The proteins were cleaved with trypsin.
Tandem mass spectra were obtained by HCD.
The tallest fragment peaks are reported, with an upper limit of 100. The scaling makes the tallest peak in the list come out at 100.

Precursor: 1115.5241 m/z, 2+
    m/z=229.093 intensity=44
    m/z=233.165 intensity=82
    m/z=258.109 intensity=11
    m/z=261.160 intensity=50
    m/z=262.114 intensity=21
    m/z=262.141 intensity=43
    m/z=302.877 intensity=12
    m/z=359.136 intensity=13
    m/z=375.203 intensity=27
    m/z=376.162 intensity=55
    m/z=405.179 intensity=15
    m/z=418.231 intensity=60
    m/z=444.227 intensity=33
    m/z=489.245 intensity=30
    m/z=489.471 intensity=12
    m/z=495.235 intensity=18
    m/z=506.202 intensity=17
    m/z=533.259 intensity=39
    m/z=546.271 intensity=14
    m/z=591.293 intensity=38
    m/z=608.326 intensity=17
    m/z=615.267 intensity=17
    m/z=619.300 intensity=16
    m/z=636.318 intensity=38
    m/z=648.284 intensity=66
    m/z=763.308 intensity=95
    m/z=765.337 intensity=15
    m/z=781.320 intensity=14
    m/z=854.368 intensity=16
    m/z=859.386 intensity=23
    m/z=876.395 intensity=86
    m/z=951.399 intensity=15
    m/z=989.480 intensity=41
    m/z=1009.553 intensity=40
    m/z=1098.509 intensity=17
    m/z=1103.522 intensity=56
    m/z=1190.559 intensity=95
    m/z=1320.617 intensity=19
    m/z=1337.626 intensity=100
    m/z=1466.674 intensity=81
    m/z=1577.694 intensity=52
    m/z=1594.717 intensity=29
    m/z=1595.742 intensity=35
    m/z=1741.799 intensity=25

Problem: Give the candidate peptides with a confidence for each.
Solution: IFNNFQEFSNLLDDDGVDK (confident, 99%)

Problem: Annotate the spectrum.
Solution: y12+ at 1337.626, y7+ at 763.308, y11+ at 1190.559, y8+ at 876.395, a2+ at 233.165, y13+ at 1466.674, y6+ at 648.284, y4+ at 418.231, y10+ at 1103.522, internal-FNN at 376.162, y14-NH3+ at 1577.694, b2+ at 261.160, internal-NN at 229.093, y2+ at 262.141, y9+ at 989.480, y5+ at 533.259, b5+ at 636.318, b4+ at 489.245, y14+ at 1594.717, b3+ at 375.203, y15+ at 1741.799, internal-FQE at 405.179, internal-QE at 258.109

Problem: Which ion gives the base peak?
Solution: Peak m/z 1337.626 -> y12+: the last 12 residues (FSNLLDDDGVDK), charge 1+.

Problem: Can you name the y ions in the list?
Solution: y2, y4, y5, y6, y7, y8, y9, y10, y11, y12, y13, y14 and y15.

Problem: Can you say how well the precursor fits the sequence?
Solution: The expected m/z is 1115.5186, making the error +5.0 ppm.